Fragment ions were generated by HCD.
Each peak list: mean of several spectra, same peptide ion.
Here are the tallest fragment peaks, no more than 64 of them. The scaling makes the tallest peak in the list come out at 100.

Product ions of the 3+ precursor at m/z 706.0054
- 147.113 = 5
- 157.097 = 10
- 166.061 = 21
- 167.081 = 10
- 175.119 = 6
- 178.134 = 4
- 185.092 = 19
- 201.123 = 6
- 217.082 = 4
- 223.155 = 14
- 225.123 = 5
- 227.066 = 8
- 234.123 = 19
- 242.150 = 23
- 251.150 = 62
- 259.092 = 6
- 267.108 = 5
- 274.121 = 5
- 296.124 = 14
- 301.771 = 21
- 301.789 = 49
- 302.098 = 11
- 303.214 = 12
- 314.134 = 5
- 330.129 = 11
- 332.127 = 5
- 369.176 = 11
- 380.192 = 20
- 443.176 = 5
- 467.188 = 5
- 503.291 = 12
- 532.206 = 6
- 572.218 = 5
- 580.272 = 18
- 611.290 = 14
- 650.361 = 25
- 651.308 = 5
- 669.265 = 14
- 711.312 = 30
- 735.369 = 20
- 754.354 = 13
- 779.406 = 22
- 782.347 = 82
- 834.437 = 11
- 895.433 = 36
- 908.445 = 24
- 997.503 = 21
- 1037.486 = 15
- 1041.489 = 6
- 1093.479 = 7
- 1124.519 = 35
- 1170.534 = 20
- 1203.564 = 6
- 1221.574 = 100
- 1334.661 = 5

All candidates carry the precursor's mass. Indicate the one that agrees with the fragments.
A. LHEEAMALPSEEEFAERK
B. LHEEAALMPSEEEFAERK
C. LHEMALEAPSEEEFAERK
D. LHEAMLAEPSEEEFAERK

A
Number of matched b and y ions: 17 for A, 15 for B, 14 for C and 14 for D.

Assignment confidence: 99%
Ion assignments:
147.113	y(1)+
157.097	int(PS-CO)
167.081	int(PS-H2O)
185.092	int(PS)
217.082	int(SE)
223.155	a(2)+
251.150	b(2)+
259.092	int(EE)
267.108	int(HE)
274.121	int(AMA)
296.124	int(PSE-H2O)
303.214	y(2)+
314.134	int(PSE)
330.129	int(EEA)
332.127	int(EAM)
380.192	b(3)+
443.176	int(PSEE)
467.188	int(HEEA)
503.291	y(4)+
572.218	int(PSEEE)
580.272	b(5)+
611.290	y(10)++
650.361	y(5)+
711.312	b(6)+
754.354	a(7)+
779.406	y(6)+
782.347	b(7)+
895.433	b(8)+
908.445	y(7)+
1037.486	y(8)+
1124.519	y(9)+
1203.564	y(10)-H2O+
1221.574	y(10)+
1334.661	y(11)+